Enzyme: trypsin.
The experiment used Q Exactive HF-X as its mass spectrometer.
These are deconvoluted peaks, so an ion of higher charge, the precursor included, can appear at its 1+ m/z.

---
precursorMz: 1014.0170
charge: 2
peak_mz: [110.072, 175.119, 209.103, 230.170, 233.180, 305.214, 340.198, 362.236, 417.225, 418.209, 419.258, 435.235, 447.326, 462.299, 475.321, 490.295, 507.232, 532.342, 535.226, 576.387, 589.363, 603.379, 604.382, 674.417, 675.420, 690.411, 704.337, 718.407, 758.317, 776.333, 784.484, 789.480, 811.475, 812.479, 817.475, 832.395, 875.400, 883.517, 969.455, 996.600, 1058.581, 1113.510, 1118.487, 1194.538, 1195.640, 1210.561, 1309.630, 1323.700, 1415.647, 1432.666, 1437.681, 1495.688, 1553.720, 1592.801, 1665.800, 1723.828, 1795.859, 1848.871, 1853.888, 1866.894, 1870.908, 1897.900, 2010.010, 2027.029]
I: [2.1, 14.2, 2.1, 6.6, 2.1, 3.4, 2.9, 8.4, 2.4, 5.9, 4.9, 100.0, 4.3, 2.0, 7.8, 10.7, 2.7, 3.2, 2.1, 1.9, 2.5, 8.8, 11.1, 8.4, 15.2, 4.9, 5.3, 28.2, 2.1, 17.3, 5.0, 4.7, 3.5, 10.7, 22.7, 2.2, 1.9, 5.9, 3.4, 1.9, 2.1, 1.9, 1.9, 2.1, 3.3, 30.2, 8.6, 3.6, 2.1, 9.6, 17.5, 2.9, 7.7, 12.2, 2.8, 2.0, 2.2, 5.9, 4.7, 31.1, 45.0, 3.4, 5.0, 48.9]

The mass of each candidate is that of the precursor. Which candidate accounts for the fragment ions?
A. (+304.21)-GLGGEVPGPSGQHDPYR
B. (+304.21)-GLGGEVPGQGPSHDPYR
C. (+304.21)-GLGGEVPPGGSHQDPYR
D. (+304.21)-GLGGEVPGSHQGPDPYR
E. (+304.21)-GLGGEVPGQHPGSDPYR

Option D.

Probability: 0.99
What each peak is:
110.072: immonium H
175.119: y1
305.214: intact tag
362.236: b1
417.225: y3-H2O
418.209: y3-NH3
435.235: y3
447.326: a2
475.321: b2
507.232: internal-PGSHQ
532.342: b3
589.363: b4
690.411: a5
704.337: y6
718.407: b5
789.480: a6
817.475: b6
832.395: y7
969.455: y8
1058.581: b9
1113.510: y10
1195.640: b10
1210.561: y11
1309.630: y12
1323.700: b11
1495.688: y14
1592.801: b14
1665.800: y16
2027.029: parent